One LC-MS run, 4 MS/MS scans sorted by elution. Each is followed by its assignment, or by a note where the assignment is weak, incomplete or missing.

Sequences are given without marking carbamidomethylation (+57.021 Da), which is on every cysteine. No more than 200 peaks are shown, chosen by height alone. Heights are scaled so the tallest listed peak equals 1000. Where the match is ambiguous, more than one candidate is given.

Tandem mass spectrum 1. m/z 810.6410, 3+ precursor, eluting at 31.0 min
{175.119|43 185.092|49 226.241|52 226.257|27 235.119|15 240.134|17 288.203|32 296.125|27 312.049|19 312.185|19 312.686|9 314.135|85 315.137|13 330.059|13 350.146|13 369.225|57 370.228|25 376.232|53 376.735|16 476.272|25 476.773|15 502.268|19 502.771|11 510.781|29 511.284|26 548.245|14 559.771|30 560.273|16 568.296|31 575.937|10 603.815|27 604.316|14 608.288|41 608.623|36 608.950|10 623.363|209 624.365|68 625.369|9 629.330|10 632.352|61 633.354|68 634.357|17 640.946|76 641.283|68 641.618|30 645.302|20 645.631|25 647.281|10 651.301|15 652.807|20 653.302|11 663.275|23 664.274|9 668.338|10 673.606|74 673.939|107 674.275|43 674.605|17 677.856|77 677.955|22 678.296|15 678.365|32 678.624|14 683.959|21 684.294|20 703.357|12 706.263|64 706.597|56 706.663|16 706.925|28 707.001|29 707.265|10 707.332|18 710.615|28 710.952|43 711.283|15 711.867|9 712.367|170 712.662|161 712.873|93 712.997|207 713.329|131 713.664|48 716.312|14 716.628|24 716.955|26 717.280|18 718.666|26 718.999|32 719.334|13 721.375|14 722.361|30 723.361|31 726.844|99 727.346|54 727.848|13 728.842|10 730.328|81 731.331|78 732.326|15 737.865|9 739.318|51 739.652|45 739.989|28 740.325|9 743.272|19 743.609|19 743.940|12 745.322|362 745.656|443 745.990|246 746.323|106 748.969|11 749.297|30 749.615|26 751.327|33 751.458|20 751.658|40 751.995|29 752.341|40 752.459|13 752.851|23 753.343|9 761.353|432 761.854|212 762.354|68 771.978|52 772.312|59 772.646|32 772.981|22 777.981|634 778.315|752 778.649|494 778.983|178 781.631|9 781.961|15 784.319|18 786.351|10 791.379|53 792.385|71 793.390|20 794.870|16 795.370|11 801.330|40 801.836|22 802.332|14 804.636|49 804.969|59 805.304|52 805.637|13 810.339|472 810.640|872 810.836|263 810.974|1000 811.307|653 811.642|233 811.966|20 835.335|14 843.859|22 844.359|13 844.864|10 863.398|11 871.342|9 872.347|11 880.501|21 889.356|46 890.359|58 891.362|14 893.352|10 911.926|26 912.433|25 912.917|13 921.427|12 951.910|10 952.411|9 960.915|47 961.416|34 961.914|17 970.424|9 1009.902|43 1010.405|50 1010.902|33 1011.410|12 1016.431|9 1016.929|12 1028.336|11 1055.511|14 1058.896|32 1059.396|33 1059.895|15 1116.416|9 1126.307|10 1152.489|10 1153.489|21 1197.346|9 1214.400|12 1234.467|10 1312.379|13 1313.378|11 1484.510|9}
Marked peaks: 175.119 (y1), 288.203 (y2), 623.363 (y5), 312.185 (y5^2+), 751.458 (y6), 376.232 (y6^2+), 880.501 (y7), 476.272 (y8^2+), 559.771 (y9^2+), 652.807 (y11^2+), 1058.896 (y17^2+), 706.263 (y17^3+), 781.631 (y19^3+), 185.092 (b2), 314.135 (b3), 548.245 (b5), 663.275 (b6), 1126.307 (b9), 1197.346 (b10), 1312.379 (b11), 510.781 (y9-H3PO4^2+), 568.296 (y10-H3PO4^2+), 603.815 (y11-H3PO4^2+), 668.338 (y12-H3PO4^2+), 835.335 (y14-H3PO4^2+), 1009.902 (y17-H3PO4^2+), 296.125 (b3-H2O), 1028.336 (b9-H3PO4), 1214.400 (b11-H3PO4), 777.981 (parent-H3PO4^3+), 804.636 (parent-H2O^3+), 810.640 (parent^3+), 350.146 (int(PHD)), 312.686 (y5^2+ isotope), 315.137 (b3 isotope), 376.735 (y6^2+ isotope), 476.773 (y8^2+ isotope), 511.284 (y9-H3PO4^2+ isotope), 560.273 (y9^2+ isotope), 604.316 (y11-H3PO4^2+ isotope), 624.365 (y5 isotope), 625.369 (y5 2nd isotope), 653.302 (y11^2+ isotope), 664.274 (b6 isotope), 706.597 (y17^3+ isotope), 706.925 (y17^3+ 2nd isotope), 707.265 (y17^3+ 3rd isotope), 778.315 (parent-H3PO4^3+ isotope), 778.649 (parent-H3PO4^3+ 2nd isotope), 778.983 (parent-H3PO4^3+ 3rd isotope), 781.961 (y19^3+ isotope), 804.969 (parent-H2O^3+ isotope), 805.304 (parent-H2O^3+ 2nd isotope), 805.637 (parent-H2O^3+ 3rd isotope), 810.974 (parent^3+ isotope), 811.307 (parent^3+ 2nd isotope), 811.642 (parent^3+ 3rd isotope), 1010.405 (y17-H3PO4^2+ isotope), 1010.902 (y17-H3PO4^2+ 2nd isotope), 1011.410 (y17-H3PO4^2+ 3rd isotope), 1059.396 (y17^2+ isotope), 1059.895 (y17^2+ 2nd isotope), 1313.378 (b11 isotope)
Best match: SPEPHDS(+79.97)S(+79.97)EADS(+79.97)AEKPTHIR - near certain
PTMs: phosphorylation on S7, phosphorylation on S8 and phosphorylation on S12
Error: +1.5 ppm
Intensity explained: 49%
Cleavages seen: 14 of 19
Stretches of unproven order: P4-H5, S7-E9, P16-H18

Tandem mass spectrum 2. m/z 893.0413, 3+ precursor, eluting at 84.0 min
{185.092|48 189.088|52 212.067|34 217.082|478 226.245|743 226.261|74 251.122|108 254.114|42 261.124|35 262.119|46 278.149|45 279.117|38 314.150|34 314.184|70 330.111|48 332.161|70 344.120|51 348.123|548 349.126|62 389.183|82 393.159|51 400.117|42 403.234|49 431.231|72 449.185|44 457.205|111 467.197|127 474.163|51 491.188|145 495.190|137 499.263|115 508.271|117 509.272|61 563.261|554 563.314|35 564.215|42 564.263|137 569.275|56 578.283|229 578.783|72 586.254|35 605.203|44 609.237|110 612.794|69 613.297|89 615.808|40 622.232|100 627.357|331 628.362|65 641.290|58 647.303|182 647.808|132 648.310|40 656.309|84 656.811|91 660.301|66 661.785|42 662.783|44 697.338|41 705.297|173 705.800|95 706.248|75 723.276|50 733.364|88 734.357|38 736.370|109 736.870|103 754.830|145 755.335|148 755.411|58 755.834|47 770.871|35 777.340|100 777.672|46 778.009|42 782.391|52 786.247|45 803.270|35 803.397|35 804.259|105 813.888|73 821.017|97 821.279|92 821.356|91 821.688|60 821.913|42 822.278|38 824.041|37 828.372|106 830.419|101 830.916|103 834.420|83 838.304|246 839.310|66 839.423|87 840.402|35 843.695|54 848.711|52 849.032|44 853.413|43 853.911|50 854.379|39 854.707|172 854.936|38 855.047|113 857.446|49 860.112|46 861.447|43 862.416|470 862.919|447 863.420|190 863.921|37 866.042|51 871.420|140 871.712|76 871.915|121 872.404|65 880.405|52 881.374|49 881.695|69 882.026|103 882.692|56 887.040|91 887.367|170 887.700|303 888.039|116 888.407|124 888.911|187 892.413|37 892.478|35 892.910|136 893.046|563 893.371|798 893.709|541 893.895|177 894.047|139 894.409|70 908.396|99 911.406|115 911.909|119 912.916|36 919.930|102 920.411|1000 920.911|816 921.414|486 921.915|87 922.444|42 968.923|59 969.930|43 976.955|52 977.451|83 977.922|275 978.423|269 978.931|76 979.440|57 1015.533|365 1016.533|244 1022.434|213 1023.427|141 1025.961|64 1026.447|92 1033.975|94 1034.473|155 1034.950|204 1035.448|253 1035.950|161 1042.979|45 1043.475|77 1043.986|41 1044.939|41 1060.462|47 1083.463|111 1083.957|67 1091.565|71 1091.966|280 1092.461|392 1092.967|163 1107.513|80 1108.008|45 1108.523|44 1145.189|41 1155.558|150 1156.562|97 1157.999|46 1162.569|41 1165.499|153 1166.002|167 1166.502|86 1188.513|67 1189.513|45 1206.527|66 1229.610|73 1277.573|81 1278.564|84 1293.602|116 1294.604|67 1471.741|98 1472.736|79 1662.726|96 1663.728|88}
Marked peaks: 563.261 (y5), 733.364 (y7), 834.420 (y8), 1155.558 (y11), 578.283 (y11^2+), 661.785 (y12^2+), 705.297 (y13^2+), 754.830 (y14^2+), 828.372 (y15^2+), 920.411 (y17^2+), 977.922 (y18^2+), 1034.950 (y19^2+), 1091.966 (y20^2+), 1165.499 (y21^2+), 777.340 (y21^3+), 821.017 (y22^3+), 217.082 (b2), 348.123 (b3), 495.190 (b4), 609.237 (b5), 723.276 (b6), 838.304 (b7), 449.185 (y4-NH3), 499.263 (y5-CH4SO), 857.446 (y9-CH4SO), 1091.565 (y11-CH4SO), 569.275 (y11-H2O^2+), 612.794 (y12-H3PO4^2+), 656.309 (y13-H3PO4^2+), 871.420 (y17-H3PO4^2+), 888.407 (y17-CH4SO^2+), 911.406 (y17-H2O^2+), 968.923 (y18-H2O^2+), 1042.979 (y20-H3PO4^2+), 330.111 (b3-H2O), 706.248 (b6-NH3), 821.279 (b7-NH3), 189.088 (a2), 467.197 (a4), 871.712 (parent-CH4SO^3+), 887.040 (parent-H2O^3+), 887.367 (parent-NH3^3+), 893.046 (parent^3+), 185.092 (int(PS)), 251.122 (int(MF-CO)), 262.119 (int(FN)), 279.117 (int(MF)), 314.150 (int(PSF-H2O)), 332.161 (int(PSF)), 344.120 (int(NND)), 393.159 (int(MFN)), 431.231 (int(PSFV)), 491.188 (int(FNND)), 349.126 (b3 isotope), 564.263 (y5 isotope), 578.783 (y11^2+ isotope), 613.297 (y12-H3PO4^2+ isotope), 656.811 (y13-H3PO4^2+ isotope), 705.800 (y13^2+ isotope), 755.335 (y14^2+ isotope), 755.834 (y14^2+ 2nd isotope), 777.672 (y21^3+ isotope), 778.009 (y21^3+ 2nd isotope), 821.356 (y22^3+ isotope), 821.688 (y22^3+ 2nd isotope), 839.310 (b7 isotope), 871.915 (y17-H3PO4^2+ isotope), 887.700 (parent-NH3^3+ isotope), 888.039 (parent-NH3^3+ 2nd isotope), 888.911 (y17-CH4SO^2+ isotope), 911.909 (y17-H2O^2+ isotope), 920.911 (y17^2+ isotope), 921.414 (y17^2+ 2nd isotope), 921.915 (y17^2+ 3rd isotope), 978.423 (y18^2+ isotope), 978.931 (y18^2+ 2nd isotope), 979.440 (y18^2+ 3rd isotope), 1035.448 (y19^2+ isotope), 1035.950 (y19^2+ 2nd isotope), 1043.475 (y20-H3PO4^2+ isotope), 1092.461 (y20^2+ isotope), 1092.967 (y20^2+ 2nd isotope), 1156.562 (y11 isotope), 1166.002 (y21^2+ isotope), 1166.502 (y21^2+ 2nd isotope)
Best match: TDMFNNDPSFVSS(+79.97)PHSTGIPGSM(+15.99)R - very likely
PTMs: phosphorylation on S13 and oxidation on M23
Error: +1.3 ppm
Intensity explained: 53%
Cleavages seen: 14 of 23
Stretches of unproven order: T1-D2, P8-S9, P14-S16, G18-I19, P20-R24

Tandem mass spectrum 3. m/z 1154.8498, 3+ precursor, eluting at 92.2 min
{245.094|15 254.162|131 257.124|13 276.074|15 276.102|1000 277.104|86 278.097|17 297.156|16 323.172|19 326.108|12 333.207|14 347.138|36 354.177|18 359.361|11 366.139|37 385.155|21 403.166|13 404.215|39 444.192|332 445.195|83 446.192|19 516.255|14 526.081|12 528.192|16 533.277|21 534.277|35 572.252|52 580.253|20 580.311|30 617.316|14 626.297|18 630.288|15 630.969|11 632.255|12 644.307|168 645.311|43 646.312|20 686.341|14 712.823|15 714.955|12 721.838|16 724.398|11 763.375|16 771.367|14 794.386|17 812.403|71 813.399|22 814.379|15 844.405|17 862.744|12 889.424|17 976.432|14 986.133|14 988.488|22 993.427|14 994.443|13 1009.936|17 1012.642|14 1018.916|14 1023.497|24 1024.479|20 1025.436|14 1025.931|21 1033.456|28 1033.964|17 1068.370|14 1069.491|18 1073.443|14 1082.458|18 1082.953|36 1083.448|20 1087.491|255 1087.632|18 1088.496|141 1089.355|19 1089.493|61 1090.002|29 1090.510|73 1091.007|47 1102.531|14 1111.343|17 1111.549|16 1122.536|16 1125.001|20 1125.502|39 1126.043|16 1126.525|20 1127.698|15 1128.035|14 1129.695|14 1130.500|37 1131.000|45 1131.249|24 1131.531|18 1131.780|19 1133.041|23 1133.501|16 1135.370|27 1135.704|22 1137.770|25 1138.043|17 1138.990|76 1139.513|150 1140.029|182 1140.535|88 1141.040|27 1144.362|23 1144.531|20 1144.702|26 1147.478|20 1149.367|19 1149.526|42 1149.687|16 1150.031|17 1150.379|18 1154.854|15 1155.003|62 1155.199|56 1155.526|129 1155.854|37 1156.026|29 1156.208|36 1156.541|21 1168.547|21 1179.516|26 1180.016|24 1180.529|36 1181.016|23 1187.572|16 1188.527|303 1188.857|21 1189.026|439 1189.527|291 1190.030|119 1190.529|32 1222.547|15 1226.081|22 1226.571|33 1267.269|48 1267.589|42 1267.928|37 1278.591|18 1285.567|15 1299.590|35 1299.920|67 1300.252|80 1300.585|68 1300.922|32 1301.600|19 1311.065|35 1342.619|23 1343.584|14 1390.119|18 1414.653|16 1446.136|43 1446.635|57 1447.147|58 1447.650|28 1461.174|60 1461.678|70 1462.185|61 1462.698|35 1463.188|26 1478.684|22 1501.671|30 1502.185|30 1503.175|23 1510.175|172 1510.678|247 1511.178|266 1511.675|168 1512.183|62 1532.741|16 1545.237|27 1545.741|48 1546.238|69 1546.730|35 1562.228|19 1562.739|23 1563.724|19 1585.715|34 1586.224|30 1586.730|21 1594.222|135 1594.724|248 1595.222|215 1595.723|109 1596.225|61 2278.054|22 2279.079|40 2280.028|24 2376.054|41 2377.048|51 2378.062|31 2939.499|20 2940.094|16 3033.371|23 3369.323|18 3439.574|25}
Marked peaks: 276.102 (y2), 347.138 (y3), 444.192 (y4), 572.252 (y5), 1087.491 (y10), 254.162 (b2), 1025.436 (b19^2+), 1082.458 (b20^2+), 1138.990 (b21^2+), 2376.054 (b22), 1188.527 (b22^2+), 1446.136 (b27^2+), 1510.175 (b28^2+), 1594.222 (b30^2+), 1023.497 (y10-CH4SO), 1069.491 (y10-H2O), 1168.547 (y11-H2O), 333.207 (b3-H2O), 534.277 (b6-H2O), 721.838 (b15-H3PO4^2+), 976.432 (b19-H3PO4^2+), 1033.456 (b20-H3PO4^2+), 1073.443 (b20-H2O^2+), 2278.054 (b22-H3PO4), 1179.516 (b22-H2O^2+), 1501.671 (b28-NH3^2+), 1545.237 (b30-H3PO4^2+), 1585.715 (b30-NH3^2+), 1154.854 (parent^3+), 245.094 (int(PM(+15.99))), 297.156 (int(QPA)), 403.166 (int(PM(+15.99)GT)), 644.307 (int(PM(+15.99)GTLQ)), 277.104 (y2 isotope), 445.195 (y4 isotope), 645.311 (int(PM(+15.99)GTLQ) isotope), 646.312 (int(PM(+15.99)GTLQ) 2nd isotope), 1025.931 (b19^2+ isotope), 1033.964 (b20-H3PO4^2+ isotope), 1082.953 (b20^2+ isotope), 1083.448 (b20^2+ 2nd isotope), 1088.496 (y10 isotope), 1089.493 (y10 2nd isotope), 1180.016 (b22-H2O^2+ isotope), 1189.026 (b22^2+ isotope), 1189.527 (b22^2+ 2nd isotope), 1190.030 (b22^2+ 3rd isotope), 1446.635 (b27^2+ isotope), 1447.147 (b27^2+ 2nd isotope), 1447.650 (b27^2+ 3rd isotope), 1502.185 (b28-NH3^2+ isotope), 1510.678 (b28^2+ isotope), 1511.178 (b28^2+ 2nd isotope), 1511.675 (b28^2+ 3rd isotope), 1545.741 (b30-H3PO4^2+ isotope), 1546.238 (b30-H3PO4^2+ 2nd isotope), 1546.730 (b30-H3PO4^2+ 3rd isotope), 1586.224 (b30-NH3^2+ isotope), 1586.730 (b30-NH3^2+ 2nd isotope), 1594.724 (b30^2+ isotope), 1595.222 (b30^2+ 2nd isotope), 1595.723 (b30^2+ 3rd isotope), 2377.048 (b22 isotope), 2378.062 (b22 2nd isotope)
Best match: RPPGGSPTYSTGSQS(+79.97)AHWDNIVPM(+15.99)GTLQPAPC - toss-up; alternatively RPPGGS(+79.97)PTYSTGSQSAHWDNIVPM(+15.99)GTLQPAPC - long shot; alternatively RPPGGSPTYS(+79.97)TGSQSAHWDNIVPM(+15.99)GTLQPAPC - long shot; alternatively RPPGGSPTYSTGS(+79.97)QSAHWDNIVPM(+15.99)GTLQPAPC - long shot

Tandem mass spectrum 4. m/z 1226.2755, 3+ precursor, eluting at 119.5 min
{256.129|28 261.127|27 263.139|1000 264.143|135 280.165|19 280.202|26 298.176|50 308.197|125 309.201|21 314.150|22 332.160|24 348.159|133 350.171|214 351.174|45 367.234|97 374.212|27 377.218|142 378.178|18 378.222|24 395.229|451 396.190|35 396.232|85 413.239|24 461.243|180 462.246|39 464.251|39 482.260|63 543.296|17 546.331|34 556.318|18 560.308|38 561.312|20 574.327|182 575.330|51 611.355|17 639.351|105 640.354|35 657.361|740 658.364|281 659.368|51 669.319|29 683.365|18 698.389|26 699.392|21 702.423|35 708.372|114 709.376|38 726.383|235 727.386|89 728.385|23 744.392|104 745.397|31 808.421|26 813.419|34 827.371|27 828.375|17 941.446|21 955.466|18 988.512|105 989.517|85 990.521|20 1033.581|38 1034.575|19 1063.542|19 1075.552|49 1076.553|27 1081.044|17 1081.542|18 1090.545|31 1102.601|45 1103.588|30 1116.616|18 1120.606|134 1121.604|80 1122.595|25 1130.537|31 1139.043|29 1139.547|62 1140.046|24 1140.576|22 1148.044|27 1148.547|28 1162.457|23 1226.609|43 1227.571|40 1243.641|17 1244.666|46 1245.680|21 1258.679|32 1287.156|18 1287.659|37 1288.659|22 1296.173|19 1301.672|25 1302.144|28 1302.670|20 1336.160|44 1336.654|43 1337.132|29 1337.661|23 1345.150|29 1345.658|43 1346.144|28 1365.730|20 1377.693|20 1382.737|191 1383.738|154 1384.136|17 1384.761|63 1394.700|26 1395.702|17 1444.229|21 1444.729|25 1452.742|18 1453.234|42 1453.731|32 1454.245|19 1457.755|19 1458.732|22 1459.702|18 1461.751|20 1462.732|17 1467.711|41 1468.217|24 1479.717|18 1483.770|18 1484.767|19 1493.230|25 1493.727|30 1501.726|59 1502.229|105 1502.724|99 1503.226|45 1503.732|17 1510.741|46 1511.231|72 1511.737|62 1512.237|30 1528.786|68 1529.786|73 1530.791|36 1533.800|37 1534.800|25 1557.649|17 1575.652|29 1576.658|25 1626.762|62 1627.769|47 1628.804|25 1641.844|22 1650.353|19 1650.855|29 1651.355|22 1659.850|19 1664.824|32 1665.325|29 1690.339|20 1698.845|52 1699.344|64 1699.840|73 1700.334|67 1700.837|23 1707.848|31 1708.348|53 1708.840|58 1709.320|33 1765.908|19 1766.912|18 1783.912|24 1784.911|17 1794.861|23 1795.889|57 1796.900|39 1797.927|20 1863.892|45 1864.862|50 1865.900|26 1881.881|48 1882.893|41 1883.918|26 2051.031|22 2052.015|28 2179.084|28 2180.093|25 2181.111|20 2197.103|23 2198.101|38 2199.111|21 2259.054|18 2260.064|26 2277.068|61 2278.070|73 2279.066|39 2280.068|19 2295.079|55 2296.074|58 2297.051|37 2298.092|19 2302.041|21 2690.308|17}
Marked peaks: 263.139 (y2), 350.171 (y3), 560.308 (y5), 657.361 (y6), 744.392 (y7), 988.512 (y9), 1075.552 (y10), 1382.737 (y13), 348.159 (b3), 461.243 (b4), 574.327 (b5), 702.423 (b6), 1116.616 (b10), 1244.666 (b11), 1626.762 (b15), 1794.861 (b17), 1881.881 (b18), 941.446 (b18^2+), 2295.079 (b23), 1148.044 (b23^2+), 1345.150 (b27^2+), 1510.741 (b30^2+), 1707.848 (b34^2+), 332.160 (y3-H2O), 639.351 (y6-H2O), 726.383 (y7-H2O), 556.318 (b5-H2O), 1457.755 (b14-H3PO4), 1528.786 (b15-H3PO4), 813.419 (b16-H3PO4^2+), 1783.912 (b18-H3PO4), 1864.862 (b18-NH3), 2197.103 (b23-H3PO4), 2277.068 (b23-H2O), 1139.043 (b23-H2O^2+), 1296.173 (b27-H3PO4^2+), 1461.751 (b30-H3PO4^2+), 1501.726 (b30-H2O^2+), 546.331 (a5), 256.129 (int(PAS)), 261.127 (int(IM(+15.99))), 280.165 (int(PLS-H2O)), 298.176 (int(PLS)), 308.197 (int(PPL)), 374.212 (int(IM(+15.99)I)), 395.229 (int(PPLS)), 264.143 (y2 isotope), 309.201 (int(PPL) isotope), 351.174 (y3 isotope), 396.232 (int(PPLS) isotope), 462.246 (b4 isotope), 561.312 (y5 isotope), 575.330 (b5 isotope), 640.354 (y6-H2O isotope), 658.364 (y6 isotope), 659.368 (y6 2nd isotope), 727.386 (y7-H2O isotope), 728.385 (y7-H2O 2nd isotope), 745.397 (y7 isotope), 989.517 (y9 isotope), 990.521 (y9 2nd isotope), 1076.553 (y10 isotope), 1139.547 (b23-H2O^2+ isotope), 1140.046 (b23-H2O^2+ 2nd isotope), 1148.547 (b23^2+ isotope), 1345.658 (b27^2+ isotope), 1383.738 (y13 isotope), 1502.229 (b30-H2O^2+ isotope), 1502.724 (b30-H2O^2+ 2nd isotope), 1503.226 (b30-H2O^2+ 3rd isotope), 1511.231 (b30^2+ isotope), 1511.737 (b30^2+ 2nd isotope), 1512.237 (b30^2+ 3rd isotope), 1529.786 (b15-H3PO4 isotope), 1530.791 (b15-H3PO4 2nd isotope), 1627.769 (b15 isotope), 1708.348 (b34^2+ isotope), 1708.840 (b34^2+ 2nd isotope), 1784.911 (b18-H3PO4 isotope), 1882.893 (b18 isotope), 2198.101 (b23-H3PO4 isotope), 2199.111 (b23-H3PO4 2nd isotope), 2278.070 (b23-H2O isotope), 2279.066 (b23-H2O 2nd isotope), 2280.068 (b23-H2O 3rd isotope), 2296.074 (b23 isotope)
Best match: SIM(+15.99)IIKPPGYQGSS(+79.97)APASPAGSTPPLSPFSPPLSPF - toss-up; alternatively SIM(+15.99)IIKPPGYQGS(+79.97)SAPASPAGSTPPLSPFSPPLSPF - toss-up

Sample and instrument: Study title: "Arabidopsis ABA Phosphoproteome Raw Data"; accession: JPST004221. Sample: Arabidopsis thaliana. The sample: strain: Col-0; genotype: wild type; material: shoot; treatment: abscisic acid (ABA); dose: 50 µM; time: 90 min; extract: phosphopeptide enrichment (HAMMOC). The peptides come from proteins digested with trypsin. Acquired on Q Exactive with HCD.